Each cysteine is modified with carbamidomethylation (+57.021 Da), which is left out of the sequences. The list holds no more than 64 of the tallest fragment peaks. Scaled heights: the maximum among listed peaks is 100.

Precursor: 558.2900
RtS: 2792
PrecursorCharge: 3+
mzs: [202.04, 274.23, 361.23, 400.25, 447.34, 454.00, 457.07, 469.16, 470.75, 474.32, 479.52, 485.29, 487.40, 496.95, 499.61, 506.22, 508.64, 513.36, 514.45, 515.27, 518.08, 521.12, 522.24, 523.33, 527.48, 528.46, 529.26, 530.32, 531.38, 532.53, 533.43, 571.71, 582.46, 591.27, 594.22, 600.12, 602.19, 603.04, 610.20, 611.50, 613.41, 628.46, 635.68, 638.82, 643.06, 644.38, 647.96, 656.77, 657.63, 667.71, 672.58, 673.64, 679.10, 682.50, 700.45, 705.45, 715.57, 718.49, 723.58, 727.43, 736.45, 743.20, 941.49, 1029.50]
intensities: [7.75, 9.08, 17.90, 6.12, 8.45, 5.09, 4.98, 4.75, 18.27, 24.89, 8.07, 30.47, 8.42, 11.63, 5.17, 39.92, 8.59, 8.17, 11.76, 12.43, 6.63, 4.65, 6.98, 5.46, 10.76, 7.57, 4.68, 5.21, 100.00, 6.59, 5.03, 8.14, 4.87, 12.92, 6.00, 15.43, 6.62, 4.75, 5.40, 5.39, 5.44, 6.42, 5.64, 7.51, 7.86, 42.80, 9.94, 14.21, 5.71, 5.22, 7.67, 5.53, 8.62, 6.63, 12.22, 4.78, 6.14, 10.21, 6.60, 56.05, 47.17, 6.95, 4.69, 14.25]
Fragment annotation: b2 at 202.04, y2 at 274.23, y3 at 361.23, b4 at 400.25, b10-H2O++ at 470.75, y4 at 474.32, b5 at 487.40, b11-H2O++ at 506.22, y5-H2O at 513.36, b11++ at 515.27, y11-H2O++ at 527.48, y5 at 531.38, y5 isotope at 532.53, b12++ at 571.71, b13-H2O++ at 591.27, b6 at 602.19, y6 at 644.38, b14-H2O++ at 647.96, b14++ at 656.77, y14-H2O++ at 679.10, b15++ at 700.45, y7 at 715.57, y15-H2O++ at 727.43, y15++ at 736.45, b11 at 1029.50
Peptide call: SNPTSDPTGTALGISVR (prob. 99%)
Mods: none | Molecular formula: C69H117N21O27 | Calculated mass: 1671.8428 Da | Mass error: +3.2 ppm | Backbone bonds with an ion: 10 of 16 | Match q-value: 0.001 | Observed mass: 1671.848 Da | Cleavage: one end was not made by the enzyme

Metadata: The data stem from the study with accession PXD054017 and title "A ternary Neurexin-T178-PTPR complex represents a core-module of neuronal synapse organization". The study covers Mus musculus and Rattus norvegicus. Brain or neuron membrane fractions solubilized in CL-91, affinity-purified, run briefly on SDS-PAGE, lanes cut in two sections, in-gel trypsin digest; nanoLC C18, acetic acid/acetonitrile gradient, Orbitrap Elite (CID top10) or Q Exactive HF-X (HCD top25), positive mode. Experimental condition: material: brain membrane fraction; genotype: HA-CBLN1 knock-in; treatment: affinity purification with anti-HA-CBLN1; method: Orbitrap Elite, CID top10. Digestion enzyme: trypsin. Low-resolution MS/MS; allow 0.5 m/z on fragment masses.